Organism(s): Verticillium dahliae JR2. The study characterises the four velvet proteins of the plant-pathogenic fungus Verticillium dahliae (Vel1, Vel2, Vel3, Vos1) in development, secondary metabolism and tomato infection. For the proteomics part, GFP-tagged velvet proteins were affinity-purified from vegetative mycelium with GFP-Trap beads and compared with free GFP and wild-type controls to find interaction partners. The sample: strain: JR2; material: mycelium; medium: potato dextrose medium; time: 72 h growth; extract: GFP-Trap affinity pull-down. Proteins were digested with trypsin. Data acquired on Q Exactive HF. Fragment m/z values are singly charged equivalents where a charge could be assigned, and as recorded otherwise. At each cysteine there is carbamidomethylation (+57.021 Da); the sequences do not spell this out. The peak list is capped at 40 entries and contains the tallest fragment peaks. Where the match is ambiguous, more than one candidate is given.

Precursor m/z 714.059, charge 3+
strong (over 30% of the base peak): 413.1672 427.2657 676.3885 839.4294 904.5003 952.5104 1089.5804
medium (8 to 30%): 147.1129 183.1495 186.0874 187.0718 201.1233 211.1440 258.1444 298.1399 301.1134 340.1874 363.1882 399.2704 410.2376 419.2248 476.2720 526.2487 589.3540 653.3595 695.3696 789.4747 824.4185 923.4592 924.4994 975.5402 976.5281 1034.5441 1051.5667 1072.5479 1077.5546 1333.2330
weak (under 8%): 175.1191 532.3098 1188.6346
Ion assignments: 147.1129 y1 +K | 363.1882 y3 +SE | 476.2720 y4 +L | 589.3540 y5 +L | 676.3885 y6 +S | 789.4747 y7 +L | 904.5003 y8 +D | 975.5402 y9 +A | 1089.5804 y10 +N | 1188.6346 y11 +V | 427.2657 b4 | 653.3595 b6 +PE | 839.4294 b8 +AD | 952.5104 b9 +L | 1051.5667 b10 +V | 258.1444 y2-H2O | 1072.5479 y10-NH3 | 410.2376 b4-NH3 | 1034.5441 b10-NH3 | 924.4994 b18-NH3(2+) | 399.2704 a4 | 183.1495 internal IP-CO | 186.0874 internal AN | 187.0718 internal AD | 201.1233 internal LS | 211.1440 internal IP | 298.1399 internal PEA | 301.1134 internal NAD | 340.1874 internal IPE | 413.1672 internal PEAD | 526.2487 internal PEADL
ID: KANIPEADLVNADLSLLSEK, 0.90
Modifications: none
Chemical formula: C93H158N24O33
Bond coverage: 13 of 19
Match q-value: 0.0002
Neutral mass: 2139.155 Da